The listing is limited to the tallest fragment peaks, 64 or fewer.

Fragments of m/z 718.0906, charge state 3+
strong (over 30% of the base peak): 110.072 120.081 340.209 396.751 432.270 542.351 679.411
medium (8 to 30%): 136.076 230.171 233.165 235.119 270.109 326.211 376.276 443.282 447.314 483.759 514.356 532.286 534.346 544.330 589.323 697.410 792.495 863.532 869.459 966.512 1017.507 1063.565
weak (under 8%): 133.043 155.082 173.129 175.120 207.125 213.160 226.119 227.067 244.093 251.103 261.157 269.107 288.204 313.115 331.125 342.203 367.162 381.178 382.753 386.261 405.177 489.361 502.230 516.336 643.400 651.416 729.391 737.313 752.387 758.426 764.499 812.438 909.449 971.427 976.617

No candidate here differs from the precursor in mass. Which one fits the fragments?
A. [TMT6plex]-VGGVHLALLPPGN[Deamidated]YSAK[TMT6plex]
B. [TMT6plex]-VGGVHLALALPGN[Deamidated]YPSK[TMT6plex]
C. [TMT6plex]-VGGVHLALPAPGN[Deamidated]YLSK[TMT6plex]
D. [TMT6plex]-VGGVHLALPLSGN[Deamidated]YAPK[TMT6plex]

Choose A, [TMT6plex]-VGGVHLALLPPGN[Deamidated]YSAK[TMT6plex]. Counting the matched b and y ions gives 20 for A, 11 for B, 11 for C and 13 for D.

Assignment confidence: 99%
Fragment annotation: 376.276 [y1]; 447.314 [y2]; 534.346 [y3]; 697.410 [y4]; 812.438 [y5]; 869.459 [y6]; 966.512 [y7]; 483.759 [y7 2+]; 1063.565 [y8]; 532.286 [y8 2+]; 386.261 [b2]; 443.282 [b3]; 542.351 [b4]; 679.411 [b5]; 340.209 [b5 2+]; 792.495 [b6]; 396.751 [b6 2+]; 863.532 [b7]; 432.270 [b7 2+]; 976.617 [b8]; 516.336 [y3-H2O]; 514.356 [a4]; 651.416 [a5]; 764.499 [a6]; 155.082 [int. PG]; 251.103 [int. YS]; 270.109 [int. PGN[Deamidated]]; 367.162 [int. PPGN[Deamidated]]; 110.072 [imm H]; 136.076 [imm Y]; 230.171 [whole tag]